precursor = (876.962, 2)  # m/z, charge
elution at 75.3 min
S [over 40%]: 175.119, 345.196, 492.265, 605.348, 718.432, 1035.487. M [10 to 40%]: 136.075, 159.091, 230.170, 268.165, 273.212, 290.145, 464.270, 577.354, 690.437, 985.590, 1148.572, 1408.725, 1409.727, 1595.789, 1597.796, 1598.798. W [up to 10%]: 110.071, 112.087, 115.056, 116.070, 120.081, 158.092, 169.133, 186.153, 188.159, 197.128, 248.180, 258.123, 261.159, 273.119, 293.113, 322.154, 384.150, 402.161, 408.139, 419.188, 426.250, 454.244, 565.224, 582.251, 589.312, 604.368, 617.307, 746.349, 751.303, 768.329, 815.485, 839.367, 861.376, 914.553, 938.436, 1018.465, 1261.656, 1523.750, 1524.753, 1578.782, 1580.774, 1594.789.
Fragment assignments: 175.12: y1 +R; 290.15: y2 +D; 419.19: y3 +E; 582.25: y4 +Y; 768.33: y5 +W; 839.37: y6 +A; 938.44: y7 +V; 1035.49: y8 +P; 1148.57: y9 +I; 1261.66: y10 +L; 1408.73: y11 +F; 345.20: b1 +[TMT6plex]-D; 492.27: b2 +F; 605.35: b3 +L; 718.43: b4 +I; 815.49: b5 +P; 914.55: b6 +V; 985.59: b7 +A; 158.09: y1-NH3; 273.12: y2-NH3; 402.16: y3-NH3; 565.22: y4-NH3; 751.30: y5-NH3; 1018.47: y8-NH3; 464.27: a2; 577.35: a3; 690.44: a4; 169.13: int. PV-CO; 197.13: int. PV; 258.12: int. AW; 261.16: int. FL; 268.17: int. PVA; 293.11: int. YE; 408.14: int. YED; 454.24: int. PVAW; 617.31: int. PVAWY; 746.35: int. PVAWYE; 112.09: imm. R-NH3; 120.08: imm. F; 136.08: imm. Y; 159.09: imm. W; 230.17: whole tag; 1409.73: y11 M+1
ID: [TMT6plex]-DFLIPVAWYEDR
Confidence in the match: 0.99
Alternative assignments: none in contention
Formula: C81[13C]4H122N17[15N]O22
Intensity explained: 85%
Bond coverage: 11 of 11
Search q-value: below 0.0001
Protein: Homogentisate 1,2-dioxygenase (Hgd, O09173)
Position in protein: 226-237
Species: Mus musculus
Neutral mass: 1751.909 Da
Order not shown by the fragments: none

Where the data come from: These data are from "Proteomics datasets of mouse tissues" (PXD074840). Sample origin: Mus musculus. Conditions of this sample: strain: C57BL/6N; sex: male and female mixed in TMT set. Enzymatic digestion was performed using trypsin. Peptides were fragmented with HCD and the spectra were recorded on Orbitrap Exploris 240.